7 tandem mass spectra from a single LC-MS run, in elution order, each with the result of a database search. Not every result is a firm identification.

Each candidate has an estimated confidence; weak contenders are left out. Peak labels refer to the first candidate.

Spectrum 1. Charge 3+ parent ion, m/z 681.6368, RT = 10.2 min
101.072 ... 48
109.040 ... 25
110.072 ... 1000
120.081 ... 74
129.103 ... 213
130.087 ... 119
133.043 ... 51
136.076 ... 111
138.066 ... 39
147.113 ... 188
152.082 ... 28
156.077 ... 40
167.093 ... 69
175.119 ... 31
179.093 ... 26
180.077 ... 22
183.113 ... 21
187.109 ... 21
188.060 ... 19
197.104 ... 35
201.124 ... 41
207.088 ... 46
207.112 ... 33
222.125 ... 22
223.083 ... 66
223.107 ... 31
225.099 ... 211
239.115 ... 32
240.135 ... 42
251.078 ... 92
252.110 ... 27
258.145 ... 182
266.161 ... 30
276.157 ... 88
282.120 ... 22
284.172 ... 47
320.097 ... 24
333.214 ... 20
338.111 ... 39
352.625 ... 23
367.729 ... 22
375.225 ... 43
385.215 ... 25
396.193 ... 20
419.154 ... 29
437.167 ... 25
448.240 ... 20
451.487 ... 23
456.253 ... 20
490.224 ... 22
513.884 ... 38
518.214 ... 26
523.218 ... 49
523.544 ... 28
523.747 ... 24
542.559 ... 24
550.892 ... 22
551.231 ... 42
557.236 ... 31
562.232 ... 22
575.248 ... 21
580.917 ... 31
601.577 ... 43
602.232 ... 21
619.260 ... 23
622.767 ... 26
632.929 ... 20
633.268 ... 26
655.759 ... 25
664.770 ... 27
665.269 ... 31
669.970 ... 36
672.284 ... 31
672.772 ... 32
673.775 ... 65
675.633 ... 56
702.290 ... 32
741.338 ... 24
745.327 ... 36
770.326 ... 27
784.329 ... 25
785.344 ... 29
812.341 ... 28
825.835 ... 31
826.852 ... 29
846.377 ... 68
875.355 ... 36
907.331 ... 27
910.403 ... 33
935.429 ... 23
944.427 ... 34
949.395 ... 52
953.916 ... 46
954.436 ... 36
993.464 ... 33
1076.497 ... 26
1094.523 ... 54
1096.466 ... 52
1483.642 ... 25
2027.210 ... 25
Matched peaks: 147.113 [y1] | 276.157 [y2] | 375.225 [y3] | 993.464 [y8] | 1094.523 [y9] | 741.338 [y12(2+)] | 225.099 [b2] | 562.232 [b5] | 949.395 [b8] | 622.767 [b10(2+)] | 784.329 [b13(2+)] | 129.103 [y1-H2O] | 130.087 [y1-NH3] | 258.145 [y2-H2O] | 1076.497 [y9-H2O] | 944.427 [y16-H2O(2+)] | 207.088 [b2-H2O] | 352.625 [b6-H2O(2+)] | 825.835 [b14-H2O(2+)] | 197.104 [a2] | 675.633 [parent-H2O(3+)] | 183.113 [VT-H2O internal] | 201.124 [VT internal] | 239.115 [HT internal] | 518.214 [H(cam)EGH internal] | 101.072 [imm. Q] | 110.072 [imm. H] | 133.043 [imm. C(cam)] | 136.076 [imm. Y]
Sequence: HSSYSC(cam)QVTH(cam)EGHTVEK
Conf.: low
Not ruled out: HSSYSC(cam)QVTHEGH(cam)TVEK [very low]; HSSYSC(cam)QVTHE(cam)GHTVEK [very low]

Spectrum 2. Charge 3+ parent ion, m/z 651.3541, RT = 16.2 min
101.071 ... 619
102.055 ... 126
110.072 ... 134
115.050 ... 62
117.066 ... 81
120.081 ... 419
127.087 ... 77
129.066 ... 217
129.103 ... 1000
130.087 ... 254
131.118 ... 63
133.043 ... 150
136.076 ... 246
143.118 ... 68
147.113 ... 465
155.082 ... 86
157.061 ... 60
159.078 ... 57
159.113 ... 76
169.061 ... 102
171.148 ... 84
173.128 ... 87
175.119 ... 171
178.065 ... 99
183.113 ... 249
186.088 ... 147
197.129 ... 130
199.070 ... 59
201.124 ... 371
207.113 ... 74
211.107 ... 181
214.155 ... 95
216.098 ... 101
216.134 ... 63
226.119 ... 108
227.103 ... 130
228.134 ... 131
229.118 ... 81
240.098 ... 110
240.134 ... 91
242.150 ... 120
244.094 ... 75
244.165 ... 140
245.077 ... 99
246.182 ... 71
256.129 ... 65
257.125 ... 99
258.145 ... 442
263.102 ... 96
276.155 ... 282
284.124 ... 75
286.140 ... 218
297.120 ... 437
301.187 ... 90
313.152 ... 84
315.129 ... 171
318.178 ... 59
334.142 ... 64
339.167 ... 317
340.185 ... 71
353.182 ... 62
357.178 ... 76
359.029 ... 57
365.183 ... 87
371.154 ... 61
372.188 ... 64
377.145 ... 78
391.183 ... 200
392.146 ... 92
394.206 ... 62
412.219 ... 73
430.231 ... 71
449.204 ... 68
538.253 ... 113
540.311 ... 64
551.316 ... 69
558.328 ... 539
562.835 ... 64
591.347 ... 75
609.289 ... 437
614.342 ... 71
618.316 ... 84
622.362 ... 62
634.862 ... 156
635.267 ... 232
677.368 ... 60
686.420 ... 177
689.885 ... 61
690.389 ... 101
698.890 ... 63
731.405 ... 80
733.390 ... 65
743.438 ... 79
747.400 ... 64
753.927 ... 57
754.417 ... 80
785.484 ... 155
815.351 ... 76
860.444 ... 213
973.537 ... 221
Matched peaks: 147.113 [y1] | 246.182 [y2] | 558.328 [y6] | 686.420 [y7] | 743.438 [y8] | 229.118 [b2] | 357.178 [b3] | 129.103 [y1-H2O] | 130.087 [y1-NH3] | 540.311 [y6-H2O] | 733.390 [y15-NH3(2+)] | 211.107 [b2-H2O] | 339.167 [b3-H2O] | 102.055 [a1] | 201.124 [a2] | 101.071 [imm. Q]
Sequence: EVQLQQSGPELGKPGASVK
Conf.: low

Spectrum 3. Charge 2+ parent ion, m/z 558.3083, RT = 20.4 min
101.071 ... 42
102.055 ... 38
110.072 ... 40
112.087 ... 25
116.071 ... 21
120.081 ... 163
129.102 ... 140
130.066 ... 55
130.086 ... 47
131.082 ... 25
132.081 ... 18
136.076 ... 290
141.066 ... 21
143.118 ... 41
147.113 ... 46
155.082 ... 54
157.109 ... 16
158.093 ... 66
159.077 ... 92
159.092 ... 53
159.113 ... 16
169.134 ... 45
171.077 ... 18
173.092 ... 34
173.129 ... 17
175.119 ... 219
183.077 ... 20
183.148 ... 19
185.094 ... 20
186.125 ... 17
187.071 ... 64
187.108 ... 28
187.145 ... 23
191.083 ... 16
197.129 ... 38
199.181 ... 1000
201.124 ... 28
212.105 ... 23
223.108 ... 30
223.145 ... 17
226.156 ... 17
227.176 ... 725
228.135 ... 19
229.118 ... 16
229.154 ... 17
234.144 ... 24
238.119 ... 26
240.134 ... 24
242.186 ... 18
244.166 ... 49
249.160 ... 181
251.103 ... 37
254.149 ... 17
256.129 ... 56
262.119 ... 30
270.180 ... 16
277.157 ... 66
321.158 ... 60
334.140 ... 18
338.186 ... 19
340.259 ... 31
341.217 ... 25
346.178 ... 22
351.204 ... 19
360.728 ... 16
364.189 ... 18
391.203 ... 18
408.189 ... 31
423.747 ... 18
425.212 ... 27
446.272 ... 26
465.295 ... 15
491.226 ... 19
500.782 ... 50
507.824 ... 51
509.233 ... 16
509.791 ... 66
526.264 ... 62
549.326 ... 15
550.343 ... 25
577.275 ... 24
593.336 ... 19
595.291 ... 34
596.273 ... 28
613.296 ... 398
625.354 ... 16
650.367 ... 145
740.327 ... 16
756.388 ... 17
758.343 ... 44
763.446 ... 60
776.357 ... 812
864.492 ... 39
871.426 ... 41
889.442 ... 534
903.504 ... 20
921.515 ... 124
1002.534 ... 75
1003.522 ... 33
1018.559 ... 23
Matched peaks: 175.119 [y1] | 338.186 [y2] | 425.212 [y3] | 526.264 [y4] | 613.296 [y5] | 776.357 [y6] | 889.442 [y7] | 1002.534 [y8] | 227.176 [b2] | 340.259 [b3] | 157.109 [y1-H2O] | 158.093 [y1-NH3] | 321.158 [y2-NH3] | 408.189 [y3-NH3] | 509.233 [y4-NH3] | 595.291 [y5-H2O] | 596.273 [y5-NH3] | 758.343 [y6-H2O] | 871.426 [y7-H2O] | 199.181 [a2] | 223.108 [YS-CO internal] | 249.160 [IY-CO internal] | 251.103 [YS internal] | 277.157 [IY internal] | 346.178 [IYS-H2O internal] | 364.189 [IYS internal] | 112.087 [imm. R-NH3] | 136.076 [imm. Y]
Sequence: LLIYSTSYR
Conf.: medium

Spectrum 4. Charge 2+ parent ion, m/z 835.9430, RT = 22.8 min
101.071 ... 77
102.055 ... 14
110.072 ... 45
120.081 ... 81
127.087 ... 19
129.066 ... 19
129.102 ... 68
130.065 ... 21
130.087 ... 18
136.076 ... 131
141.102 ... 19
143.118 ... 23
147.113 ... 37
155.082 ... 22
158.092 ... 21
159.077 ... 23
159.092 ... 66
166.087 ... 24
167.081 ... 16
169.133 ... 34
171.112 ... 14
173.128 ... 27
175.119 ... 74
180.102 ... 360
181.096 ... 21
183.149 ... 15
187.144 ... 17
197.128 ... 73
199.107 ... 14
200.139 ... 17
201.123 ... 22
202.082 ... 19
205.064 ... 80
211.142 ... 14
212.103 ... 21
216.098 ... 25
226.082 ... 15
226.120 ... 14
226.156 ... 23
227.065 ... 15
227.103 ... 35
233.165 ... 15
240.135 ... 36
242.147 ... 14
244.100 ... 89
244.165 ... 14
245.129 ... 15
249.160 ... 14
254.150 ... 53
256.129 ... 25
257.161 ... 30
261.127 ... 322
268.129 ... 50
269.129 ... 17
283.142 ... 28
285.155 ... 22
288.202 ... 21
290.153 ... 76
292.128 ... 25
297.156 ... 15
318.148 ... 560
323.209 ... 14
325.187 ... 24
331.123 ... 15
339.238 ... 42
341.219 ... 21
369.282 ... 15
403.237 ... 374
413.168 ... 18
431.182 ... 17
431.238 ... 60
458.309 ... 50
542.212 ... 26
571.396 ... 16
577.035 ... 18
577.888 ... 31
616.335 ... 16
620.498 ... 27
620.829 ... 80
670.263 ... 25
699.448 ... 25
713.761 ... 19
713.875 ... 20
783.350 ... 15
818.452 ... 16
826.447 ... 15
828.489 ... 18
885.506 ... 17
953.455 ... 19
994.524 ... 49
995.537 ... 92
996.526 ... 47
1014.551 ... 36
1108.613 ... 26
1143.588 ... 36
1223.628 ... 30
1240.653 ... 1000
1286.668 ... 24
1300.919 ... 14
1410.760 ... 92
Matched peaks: 175.119 [y1] | 288.202 [y2] | 458.309 [y4] | 571.396 [y5] | 699.448 [y6] | 828.489 [y7] | 1014.551 [y8] | 1143.588 [y9] | 1240.653 [y10] | 620.829 [y10(2+)] | 1410.760 [y12] | 261.127 [b2] | 318.148 [b3] | 431.238 [b4] | 158.092 [y1-NH3] | 1223.628 [y10-NH3] | 197.128 [b2-CH4SO] | 254.150 [b3-CH4SO] | 290.153 [a3] | 403.237 [a4] | 143.118 [GI-CO internal] | 171.112 [GI internal] | 183.149 [IP-CO internal] | 199.107 [PE-CO internal] | 205.064 [M(ox)G internal] | 211.142 [IP internal] | 227.103 [PE internal] | 413.168 [PEE(cam) internal] | 542.212 [PEE(cam)E internal] | 670.263 [PEE(cam)EQ internal] | 783.350 [PEE(cam)EQI internal] | 101.071 [imm. Q] | 102.055 [imm. E]
Sequence: IM(ox)GIPEE(cam)EQIGLLR
Conf.: low
Not ruled out: IM(ox)GIPEEE(cam)QIGLLR [very low]

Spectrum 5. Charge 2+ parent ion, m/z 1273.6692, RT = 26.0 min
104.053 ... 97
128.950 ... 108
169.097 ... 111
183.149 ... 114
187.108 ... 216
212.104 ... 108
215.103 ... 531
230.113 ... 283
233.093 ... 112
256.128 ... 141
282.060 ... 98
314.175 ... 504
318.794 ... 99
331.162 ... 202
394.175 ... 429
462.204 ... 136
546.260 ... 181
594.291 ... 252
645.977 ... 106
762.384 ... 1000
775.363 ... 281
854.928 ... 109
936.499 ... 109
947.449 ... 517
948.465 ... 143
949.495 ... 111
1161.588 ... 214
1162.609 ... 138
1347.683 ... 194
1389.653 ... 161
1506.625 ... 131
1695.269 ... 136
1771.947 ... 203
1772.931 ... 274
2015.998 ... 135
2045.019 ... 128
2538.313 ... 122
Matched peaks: 394.175 [y3] | 594.291 [y5] | 762.384 [y7] | 947.449 [y9] | 1161.588 [y11] | 1347.683 [y13] | 1771.947 [y17] | 215.103 [b2] | 314.175 [b3] | 546.260 [b5] | 775.363 [b7] | 187.108 [a2] | 169.097 [PA internal] | 212.104 [TQ-H2O internal] | 230.113 [TQ internal] | 233.093 [MT internal] | 256.128 [PAS internal] | 331.162 [TQT internal] | 462.204 [MTQT internal] | 104.053 [imm. M]
Sequence: DVVMTQTPLTLSVTIGQPASISC(cam)K
Conf.: fairly high
Elemental formula: C109H188N28O37S2
Bond coverage: 10 of 23

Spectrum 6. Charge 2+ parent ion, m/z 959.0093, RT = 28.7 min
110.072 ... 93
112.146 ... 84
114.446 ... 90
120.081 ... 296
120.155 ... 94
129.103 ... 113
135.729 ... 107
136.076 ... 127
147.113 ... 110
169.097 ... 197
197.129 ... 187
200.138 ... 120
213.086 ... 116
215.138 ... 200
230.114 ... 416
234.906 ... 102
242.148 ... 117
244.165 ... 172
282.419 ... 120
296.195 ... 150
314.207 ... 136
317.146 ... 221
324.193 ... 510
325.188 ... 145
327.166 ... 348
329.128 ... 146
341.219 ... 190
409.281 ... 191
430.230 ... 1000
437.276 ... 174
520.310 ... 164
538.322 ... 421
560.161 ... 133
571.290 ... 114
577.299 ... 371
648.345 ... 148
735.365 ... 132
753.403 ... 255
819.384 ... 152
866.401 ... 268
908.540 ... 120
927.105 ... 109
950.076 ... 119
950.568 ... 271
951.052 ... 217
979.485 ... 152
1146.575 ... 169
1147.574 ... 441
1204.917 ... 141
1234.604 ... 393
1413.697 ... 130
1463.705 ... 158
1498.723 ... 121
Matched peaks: 147.113 [y1] | 430.230 [y4] | 577.299 [y5] | 648.345 [y6] | 735.365 [y7] | 866.401 [y8] | 979.485 [y9] | 1147.574 [y11] | 1234.604 [y12] | 1463.705 [y14] | 242.148 [b2] | 341.219 [b3] | 129.103 [y1-H2O] | 324.193 [b3-NH3] | 437.276 [b4-NH3] | 538.322 [b5-NH3] | 753.403 [b7-NH3] | 169.097 [PA internal] | 197.129 [LT-H2O internal] | 215.138 [LT internal] | 230.114 [TQ internal] | 296.195 [VLT-H2O internal] | 314.207 [VLT internal] | 317.146 [TQS internal] | 571.290 [PAIMSA internal] | 120.081 [imm. F]
Sequence: QIVLTQSPAIMSAFPGEK
Conf.: medium

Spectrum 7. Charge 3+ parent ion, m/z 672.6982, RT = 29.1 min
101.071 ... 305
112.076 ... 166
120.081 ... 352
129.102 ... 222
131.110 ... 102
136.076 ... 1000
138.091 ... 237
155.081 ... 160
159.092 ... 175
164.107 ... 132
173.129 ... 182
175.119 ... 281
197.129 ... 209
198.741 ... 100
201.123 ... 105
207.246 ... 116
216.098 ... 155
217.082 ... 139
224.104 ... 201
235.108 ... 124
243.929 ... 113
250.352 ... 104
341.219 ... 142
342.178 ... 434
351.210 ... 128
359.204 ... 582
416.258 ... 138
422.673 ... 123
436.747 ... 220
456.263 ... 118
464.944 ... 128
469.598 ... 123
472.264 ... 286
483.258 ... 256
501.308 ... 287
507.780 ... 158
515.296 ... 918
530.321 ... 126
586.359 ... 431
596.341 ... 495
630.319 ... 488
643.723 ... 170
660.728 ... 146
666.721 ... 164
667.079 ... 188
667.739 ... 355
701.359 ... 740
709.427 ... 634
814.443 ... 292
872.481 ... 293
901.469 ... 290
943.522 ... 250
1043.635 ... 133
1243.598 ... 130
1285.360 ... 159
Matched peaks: 175.119 [y1] | 359.204 [y3] | 515.296 [y5] | 630.319 [y6] | 701.359 [y7] | 814.443 [y8] | 901.469 [y9] | 483.258 [b4] | 596.341 [b5] | 709.427 [b6] | 872.481 [b7] | 943.522 [b8] | 224.104 [b2-H2O] | 342.178 [a3] | 173.129 [SL-CO internal] | 197.129 [VP internal] | 201.123 [SL internal] | 235.108 [YA internal] | 101.071 [imm. Q] | 136.076 [imm. Y]
Sequence: (cam)-SPQLLIYAATSLADGVPSR
Conf.: medium

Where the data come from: For digestion, trypsin was used. Fragmentation by HCD; spectra measured on Q Exactive HF.